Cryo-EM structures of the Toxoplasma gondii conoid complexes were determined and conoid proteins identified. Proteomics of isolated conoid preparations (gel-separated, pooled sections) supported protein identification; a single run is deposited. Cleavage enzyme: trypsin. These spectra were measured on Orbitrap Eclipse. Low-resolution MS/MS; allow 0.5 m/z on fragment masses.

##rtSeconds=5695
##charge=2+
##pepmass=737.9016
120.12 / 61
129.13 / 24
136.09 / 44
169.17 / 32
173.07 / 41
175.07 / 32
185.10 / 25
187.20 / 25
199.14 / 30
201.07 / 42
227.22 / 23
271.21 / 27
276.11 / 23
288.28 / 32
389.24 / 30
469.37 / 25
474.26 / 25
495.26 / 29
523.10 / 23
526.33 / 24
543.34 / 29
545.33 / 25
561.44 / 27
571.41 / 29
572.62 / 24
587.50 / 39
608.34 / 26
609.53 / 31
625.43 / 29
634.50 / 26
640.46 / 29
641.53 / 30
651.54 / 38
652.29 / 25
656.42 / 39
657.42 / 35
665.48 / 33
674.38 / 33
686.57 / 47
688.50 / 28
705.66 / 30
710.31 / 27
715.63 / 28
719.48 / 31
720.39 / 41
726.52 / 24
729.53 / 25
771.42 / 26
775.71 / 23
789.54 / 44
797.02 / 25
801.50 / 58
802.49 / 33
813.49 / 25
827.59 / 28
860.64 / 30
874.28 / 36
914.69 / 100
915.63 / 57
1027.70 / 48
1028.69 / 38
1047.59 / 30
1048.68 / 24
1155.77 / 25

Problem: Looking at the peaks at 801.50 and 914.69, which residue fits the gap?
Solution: Gap: 113.19 | Match: leucine or isoleucine (L/I) | Residue mass: 113.08

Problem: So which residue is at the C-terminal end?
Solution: It is arginine (R).

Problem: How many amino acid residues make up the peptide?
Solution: The peptide is 13 residues long.

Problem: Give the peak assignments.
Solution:
ion	m/z
y1 +R	175.07
y2 +L	288.28
y4 +DA	474.26
y5 +L	587.50
y6 +V	686.57
y7 +D	801.50
y8 +L	914.69
y9 +L	1027.70
y10 +Q	1155.77
b2 +AT	173.07
b5 +M[Oxidation]QL	561.44
b6 +L	674.38
b7 +D	789.54
y2-NH3	271.21
b5-H2O	543.34
b6-H2O	656.42
b7-H2O	771.42
y7 isotope	802.49
y8 isotope	915.63
y9 isotope	1028.69

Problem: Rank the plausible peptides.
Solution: ATM[Oxidation]QLLDVLDALR
ID confidence: 0.99
Other contenders: none in contention

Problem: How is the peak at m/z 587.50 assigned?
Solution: That's y5 at m/z 587.50, in other words the last 5 residues (LDALR), charge 1+.

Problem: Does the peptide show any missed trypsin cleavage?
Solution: Missed cleavages: none.

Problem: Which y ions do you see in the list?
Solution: y1, y2, y4, y5, y6, y7, y8, y9 and y10.

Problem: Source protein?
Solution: Uncharacterized protein (TGME49_233870, S8GAC8), residues 1397 to 1409.